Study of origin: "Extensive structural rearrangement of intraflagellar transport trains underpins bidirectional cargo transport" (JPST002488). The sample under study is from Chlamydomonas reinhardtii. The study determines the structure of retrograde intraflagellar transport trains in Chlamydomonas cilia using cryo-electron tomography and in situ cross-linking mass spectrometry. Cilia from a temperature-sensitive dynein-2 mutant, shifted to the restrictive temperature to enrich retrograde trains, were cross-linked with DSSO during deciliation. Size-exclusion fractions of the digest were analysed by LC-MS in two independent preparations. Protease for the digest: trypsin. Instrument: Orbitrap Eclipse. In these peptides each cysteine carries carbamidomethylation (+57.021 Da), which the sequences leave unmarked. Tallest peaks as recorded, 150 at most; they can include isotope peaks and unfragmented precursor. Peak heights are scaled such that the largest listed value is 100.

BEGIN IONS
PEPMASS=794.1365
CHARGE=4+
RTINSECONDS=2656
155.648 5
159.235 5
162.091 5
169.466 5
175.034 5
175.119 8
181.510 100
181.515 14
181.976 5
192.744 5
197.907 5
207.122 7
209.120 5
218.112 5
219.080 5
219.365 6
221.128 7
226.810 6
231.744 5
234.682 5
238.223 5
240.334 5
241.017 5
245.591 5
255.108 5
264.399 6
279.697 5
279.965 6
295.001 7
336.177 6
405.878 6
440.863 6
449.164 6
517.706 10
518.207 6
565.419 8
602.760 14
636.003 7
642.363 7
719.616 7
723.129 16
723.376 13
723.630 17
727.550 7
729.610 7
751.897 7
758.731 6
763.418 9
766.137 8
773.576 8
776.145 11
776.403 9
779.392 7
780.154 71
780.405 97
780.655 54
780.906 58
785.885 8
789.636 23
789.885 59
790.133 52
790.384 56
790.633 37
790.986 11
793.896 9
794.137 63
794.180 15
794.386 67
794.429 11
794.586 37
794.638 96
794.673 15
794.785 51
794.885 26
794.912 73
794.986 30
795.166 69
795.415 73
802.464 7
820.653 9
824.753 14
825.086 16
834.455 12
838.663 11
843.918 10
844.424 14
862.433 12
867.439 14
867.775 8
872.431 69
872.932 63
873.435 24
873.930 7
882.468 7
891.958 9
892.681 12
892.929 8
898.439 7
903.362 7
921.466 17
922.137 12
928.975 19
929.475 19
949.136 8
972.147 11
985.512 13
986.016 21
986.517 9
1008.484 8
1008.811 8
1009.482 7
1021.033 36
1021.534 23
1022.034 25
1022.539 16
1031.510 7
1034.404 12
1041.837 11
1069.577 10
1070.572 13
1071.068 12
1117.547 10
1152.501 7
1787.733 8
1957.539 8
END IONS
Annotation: 794.638 (precursor⁴⁺+2i) | 872.431 (y15²⁺) | 794.386 (precursor⁴⁺+i) | 794.137 (precursor⁴⁺) | 872.932 (y15²⁺+i) | 789.885 (precursor-NH3⁴⁺) | 790.384 (precursor-NH3⁴⁺+2i) | 790.133 (precursor-NH3⁴⁺+i) | 790.633 (precursor-NH3⁴⁺+3i) | 1021.033 (y18²⁺) | 794.885 (precursor⁴⁺+3i) | 1022.034 (y18²⁺+2i) | 873.435 (y15²⁺+2i) | 789.636 (precursor-H2O⁴⁺) | 1021.534 (y18²⁺+i) | 986.016 (y17²⁺+i) | 928.975 (y16²⁺) | 929.475 (y16²⁺+i) | 1022.539 (y18²⁺+3i) | 825.086 (y22³⁺+i) | 824.753 (y22³⁺) | 844.424 (y14²⁺+i) | 867.439 (y23³⁺) | 985.512 (y17²⁺) | 1070.572 (y19²⁺) | 1071.068 (y19²⁺+i) | 1034.404 (b9) | 972.147 (y26³⁺) | 843.918 (y14²⁺) | 986.517 (y17²⁺+2i) | 867.775 (y23³⁺+i) | 175.119 (y1) | 903.362 (b8) | 873.930 (y15²⁺+3i)
Top candidate: QMADQQSNMVALLGTLDDKFSAKDEVYR, probability 0.90
Modified residues: none
Calculated monoisotopic mass: 3172.5169 Da
Bonds covered: 11 of 27
From protein: Uncharacterized protein (CHLRE_09g400850v5, A0A2K3DCU6)
Residues: 6950-6977
Taxon: Chlamydomonas reinhardtii
Observed mass: 3172.517 Da